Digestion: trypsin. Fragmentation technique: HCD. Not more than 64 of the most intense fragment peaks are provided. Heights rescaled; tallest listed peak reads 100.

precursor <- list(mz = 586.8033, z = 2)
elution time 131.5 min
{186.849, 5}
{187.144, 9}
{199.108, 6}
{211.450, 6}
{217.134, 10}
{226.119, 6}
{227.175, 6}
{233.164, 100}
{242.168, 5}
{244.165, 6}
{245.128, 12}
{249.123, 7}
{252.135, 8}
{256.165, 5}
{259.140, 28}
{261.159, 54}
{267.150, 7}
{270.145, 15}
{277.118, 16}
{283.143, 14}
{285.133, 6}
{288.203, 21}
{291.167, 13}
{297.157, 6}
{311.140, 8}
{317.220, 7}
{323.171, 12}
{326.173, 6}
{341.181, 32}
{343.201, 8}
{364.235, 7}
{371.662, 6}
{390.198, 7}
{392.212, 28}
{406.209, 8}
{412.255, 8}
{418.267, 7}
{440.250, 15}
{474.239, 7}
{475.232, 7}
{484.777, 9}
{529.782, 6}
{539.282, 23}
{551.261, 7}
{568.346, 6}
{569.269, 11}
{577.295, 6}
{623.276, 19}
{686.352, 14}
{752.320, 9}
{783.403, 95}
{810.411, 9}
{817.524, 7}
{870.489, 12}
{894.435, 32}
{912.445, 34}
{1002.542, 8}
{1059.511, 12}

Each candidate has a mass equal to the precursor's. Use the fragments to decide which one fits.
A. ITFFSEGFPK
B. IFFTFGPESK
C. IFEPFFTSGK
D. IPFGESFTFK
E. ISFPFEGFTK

Selected: C, IFEPFFTSGK.

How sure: 99%
Annotated peaks: 217.134 = internal PF-CO | 233.164 = a2 | 245.128 = internal PF | 249.123 = internal FT | 261.159 = b2 | 270.145 = y5^2 | 277.118 = internal FE | 291.167 = y3 | 390.198 = b3 | 392.212 = y4 | 539.282 = y5 | 686.352 = y6 | 783.403 = y7 | 894.435 = y8-H2O | 912.445 = y8 | 1059.511 = y9